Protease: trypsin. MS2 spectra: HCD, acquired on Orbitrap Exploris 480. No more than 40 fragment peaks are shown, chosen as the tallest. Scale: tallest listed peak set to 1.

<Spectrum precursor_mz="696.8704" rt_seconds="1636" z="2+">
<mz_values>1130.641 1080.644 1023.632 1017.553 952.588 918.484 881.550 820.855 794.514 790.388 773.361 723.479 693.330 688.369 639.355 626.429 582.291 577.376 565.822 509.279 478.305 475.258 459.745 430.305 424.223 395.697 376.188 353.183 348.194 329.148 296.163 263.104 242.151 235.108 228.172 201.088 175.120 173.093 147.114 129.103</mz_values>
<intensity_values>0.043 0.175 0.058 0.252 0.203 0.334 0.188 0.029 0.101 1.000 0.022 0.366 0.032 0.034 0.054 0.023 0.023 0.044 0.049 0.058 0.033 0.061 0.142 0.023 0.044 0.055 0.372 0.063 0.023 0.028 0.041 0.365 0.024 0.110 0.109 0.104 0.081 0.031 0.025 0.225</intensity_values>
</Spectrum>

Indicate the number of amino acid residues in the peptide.
Peptide length = 11 residues.

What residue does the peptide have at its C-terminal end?
That is arginine (R).

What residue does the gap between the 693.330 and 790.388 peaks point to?
With a residue mass of 97.053, proline (P) matches the gap of 97.058.

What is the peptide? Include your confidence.
  DFIVKPFQQDR 99%

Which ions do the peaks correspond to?
y1 at 175.120 | int. VK at 228.172 | a2 at 235.108 | b2 at 263.104 | a3 at 348.194 | b3 at 376.188 | y6 2+ at 395.697 | y7 2+ at 459.745 | b4 at 475.258 | y8 2+ at 509.279 | y9 2+ at 565.822 | y10 2+ at 639.355 | y5 at 693.330 | y6-NH3 at 773.361 | y6 at 790.388 | y7 at 918.484 | y8 at 1017.553 | y9 at 1130.641
Probable second peptide in the scan: EALGAASAPPVALVK (2+, m/z 697.41): y1 at 147.114 | b2 at 201.088 | y4 at 430.305 | y6 at 626.429 | y7 at 723.479 | y8 at 794.514 | y9 at 881.550 | y10 at 952.588 | y12 at 1080.644